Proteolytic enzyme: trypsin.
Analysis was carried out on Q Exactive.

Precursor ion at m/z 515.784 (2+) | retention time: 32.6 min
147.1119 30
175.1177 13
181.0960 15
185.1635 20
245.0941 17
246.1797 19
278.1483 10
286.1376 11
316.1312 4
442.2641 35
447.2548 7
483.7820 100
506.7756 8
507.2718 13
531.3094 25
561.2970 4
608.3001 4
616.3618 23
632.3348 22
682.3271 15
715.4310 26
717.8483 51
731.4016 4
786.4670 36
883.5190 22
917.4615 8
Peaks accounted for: 147.1119 [y_1+]; 246.1797 [y_2+]; 616.3618 [y_5+]; 715.4310 [y_6+]; 786.4670 [y_7+]; 883.5190 [y_8+]; 442.2641 [y_8++]; 245.0941 [b_2+]; 316.1312 [b_3+]; 181.0960 [b_2-CH4SO+]; 608.3001 [b_6-CH4SO+]; 483.7820 [prec-CH4SO++]; 506.7756 [prec-H2O++]; 507.2718 [prec-NH3++]
Likeliest peptide: M(ox)PAVQELVK
Confidence: 99%
Runners-up: none found
Modifications: oxidation on M1; Calculated monoisotopic mass: 1029.5529 Da; Matched intensity: 65%; Bond coverage: 6 of 8; Observed mass: 1029.553 Da